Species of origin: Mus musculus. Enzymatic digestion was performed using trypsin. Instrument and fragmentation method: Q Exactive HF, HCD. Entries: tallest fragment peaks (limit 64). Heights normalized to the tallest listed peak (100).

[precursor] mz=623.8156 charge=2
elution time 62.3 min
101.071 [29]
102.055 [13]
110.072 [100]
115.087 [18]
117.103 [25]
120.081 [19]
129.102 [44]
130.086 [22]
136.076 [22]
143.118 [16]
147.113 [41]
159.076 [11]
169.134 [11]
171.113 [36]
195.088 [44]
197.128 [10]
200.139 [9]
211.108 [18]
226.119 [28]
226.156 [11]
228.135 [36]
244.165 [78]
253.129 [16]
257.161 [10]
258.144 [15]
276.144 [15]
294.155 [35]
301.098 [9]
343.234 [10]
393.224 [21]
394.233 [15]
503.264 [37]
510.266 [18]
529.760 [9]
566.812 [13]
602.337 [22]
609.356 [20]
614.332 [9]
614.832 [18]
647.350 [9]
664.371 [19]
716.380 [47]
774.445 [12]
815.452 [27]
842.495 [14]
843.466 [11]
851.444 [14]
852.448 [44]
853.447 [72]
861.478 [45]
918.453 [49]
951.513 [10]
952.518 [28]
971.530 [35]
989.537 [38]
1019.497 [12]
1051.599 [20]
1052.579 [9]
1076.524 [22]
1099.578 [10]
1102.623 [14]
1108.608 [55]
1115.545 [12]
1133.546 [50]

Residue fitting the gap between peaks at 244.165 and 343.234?
They sit 99.069 apart, and that matches valine (V) (residue mass 99.068).

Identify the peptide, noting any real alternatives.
{"LGGTCVNVGCVPK": "strong, 90%"}

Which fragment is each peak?
y1-H2O = 129.102 | y1-NH3 = 130.086 | a2 = 143.118 | y1 = 147.113 | b2 = 171.113 | a3 = 200.139 | y2-H2O = 226.156 | b3 = 228.135 | y2 = 244.165 | y3 = 343.234 | y5 = 503.264 | y11-H2O^2 = 529.760 | y6 = 602.337 | y7 = 716.380 | y8 = 815.452 | y9 = 918.453 | y10 = 1019.497 | y11 = 1076.524 | y12-H2O = 1115.545 | y12 = 1133.546

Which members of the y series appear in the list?
y1, y2, y3, y5, y6, y7, y8, y9, y10, y11 and y12.

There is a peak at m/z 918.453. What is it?
m/z 918.453: y9, the last 9 residues (CVNVGCVPK), charge 1+.